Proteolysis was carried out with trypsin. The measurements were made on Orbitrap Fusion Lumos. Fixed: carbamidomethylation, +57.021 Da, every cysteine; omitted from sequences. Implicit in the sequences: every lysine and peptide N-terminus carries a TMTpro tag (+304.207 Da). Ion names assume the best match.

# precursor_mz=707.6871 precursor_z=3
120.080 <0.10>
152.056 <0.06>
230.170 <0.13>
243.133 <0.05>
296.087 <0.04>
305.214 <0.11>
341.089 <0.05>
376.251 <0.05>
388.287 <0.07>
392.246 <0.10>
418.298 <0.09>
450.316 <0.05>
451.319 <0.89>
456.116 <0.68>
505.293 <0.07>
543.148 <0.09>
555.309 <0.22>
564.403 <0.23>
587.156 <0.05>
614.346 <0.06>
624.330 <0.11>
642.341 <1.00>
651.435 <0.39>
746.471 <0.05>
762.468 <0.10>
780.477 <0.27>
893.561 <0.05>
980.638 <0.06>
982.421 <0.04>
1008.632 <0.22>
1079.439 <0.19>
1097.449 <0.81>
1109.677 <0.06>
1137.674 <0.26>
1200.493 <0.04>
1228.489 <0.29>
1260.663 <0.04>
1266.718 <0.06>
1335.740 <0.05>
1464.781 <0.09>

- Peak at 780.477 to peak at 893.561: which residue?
  The difference is 113.084, which corresponds to leucine or isoleucine (L/I), residue mass 113.084.

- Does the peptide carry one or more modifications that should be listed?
  Yes, it carries phosphorylation on Y5.

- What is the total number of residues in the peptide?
  Residue count: 12.

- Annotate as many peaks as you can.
  451.319: y1 +K
564.403: y2 +I
651.435: y3 +S
780.477: y4 +E
893.561: y5 +L
392.246: b1 +S
555.309: b2 +Y
642.341: b3 +S
982.421: b5 +PY[Phospho]
1097.449: b6 +D
1228.489: b7 +M
762.468: y4-H2O
624.330: b3-H2O
1079.439: b6-H2O
614.346: a3
1200.493: a7
243.133: int(LE)
341.089: int(PY[Phospho])
456.116: int(PY[Phospho]D)
543.148: int(SPY[Phospho]D)
587.156: int(PY[Phospho]DM)
305.214: intact tag

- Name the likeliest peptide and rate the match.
  SYSPY[Phospho]DMLESIK
Probability: 0.98

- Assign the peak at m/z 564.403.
  m/z 564.403: y2, the last 2 residues (IK), charge 1+.

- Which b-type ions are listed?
  b1, b2, b3, b5, b6 and b7.